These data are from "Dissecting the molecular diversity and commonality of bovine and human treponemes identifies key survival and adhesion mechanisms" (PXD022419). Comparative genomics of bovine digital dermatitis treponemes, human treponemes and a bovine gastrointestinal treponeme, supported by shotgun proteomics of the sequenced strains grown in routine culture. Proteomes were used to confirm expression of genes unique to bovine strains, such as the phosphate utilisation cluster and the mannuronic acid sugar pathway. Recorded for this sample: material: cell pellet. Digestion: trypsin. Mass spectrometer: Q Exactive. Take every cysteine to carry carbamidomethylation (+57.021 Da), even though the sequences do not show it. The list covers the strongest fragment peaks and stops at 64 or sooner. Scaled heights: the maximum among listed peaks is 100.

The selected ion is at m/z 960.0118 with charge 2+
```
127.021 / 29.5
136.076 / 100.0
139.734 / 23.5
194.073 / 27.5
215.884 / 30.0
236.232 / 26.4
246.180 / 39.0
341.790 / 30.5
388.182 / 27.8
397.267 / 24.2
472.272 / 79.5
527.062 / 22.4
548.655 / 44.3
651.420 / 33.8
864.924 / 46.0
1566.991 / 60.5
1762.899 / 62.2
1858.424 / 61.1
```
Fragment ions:
y2	246.180
y4	472.272
b3	388.182
imm Y	136.076
Proposed peptides:
1. [Gln->pyro-Glu]-QLYEQLFSAVATIPEVK (60%)
2. something else (40%)
Neutral mass: 1918.009 Da